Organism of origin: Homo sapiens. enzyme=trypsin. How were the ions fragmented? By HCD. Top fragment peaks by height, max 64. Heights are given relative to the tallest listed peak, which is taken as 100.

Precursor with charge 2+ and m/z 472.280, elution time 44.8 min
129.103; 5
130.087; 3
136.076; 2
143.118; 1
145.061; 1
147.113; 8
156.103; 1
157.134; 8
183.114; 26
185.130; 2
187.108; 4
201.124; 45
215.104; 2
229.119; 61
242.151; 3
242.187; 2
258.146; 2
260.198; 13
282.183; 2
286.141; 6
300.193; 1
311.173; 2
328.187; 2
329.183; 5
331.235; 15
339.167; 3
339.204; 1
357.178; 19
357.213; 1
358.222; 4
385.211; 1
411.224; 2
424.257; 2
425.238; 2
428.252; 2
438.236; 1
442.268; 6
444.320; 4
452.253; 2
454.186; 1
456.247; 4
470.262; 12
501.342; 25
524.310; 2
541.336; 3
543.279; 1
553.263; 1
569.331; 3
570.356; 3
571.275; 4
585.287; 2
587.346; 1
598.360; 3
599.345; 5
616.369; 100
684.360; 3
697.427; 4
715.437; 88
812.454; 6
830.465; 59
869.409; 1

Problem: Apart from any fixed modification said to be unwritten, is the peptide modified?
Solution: Yes (deamidation on N4).

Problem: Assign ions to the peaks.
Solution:
147.113  y_1+ +K
260.198  y_2+ +L
331.235  y_3+ +A
444.320  y_4+ +L
501.342  y_5+ +G
616.369  y_6+ +N(+0.98)
715.437  y_7+ +V
358.222  y_7++
830.465  y_8+ +D
229.119  b_2+ +LD
328.187  b_3+ +V
684.360  b_7+
129.103  y_1-H2O+
130.087  y_1-NH3+
242.187  y_2-H2O+
599.345  y_6-NH3+
812.454  y_8-H2O+
201.124  a_2+
300.193  a_3+
157.134  internal LA-CO
185.130  internal LA
187.108  internal DV-CO
215.104  internal DV
242.151  internal GLA
286.141  internal N(+0.98)GL
357.178  internal N(+0.98)GLA
385.211  internal VN(+0.98)GL

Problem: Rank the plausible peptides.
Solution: LDVN(+0.98)GLALK
Probability correct: 99%

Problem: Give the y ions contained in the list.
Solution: y1, y2, y3, y4, y5, y6, y7 and y8.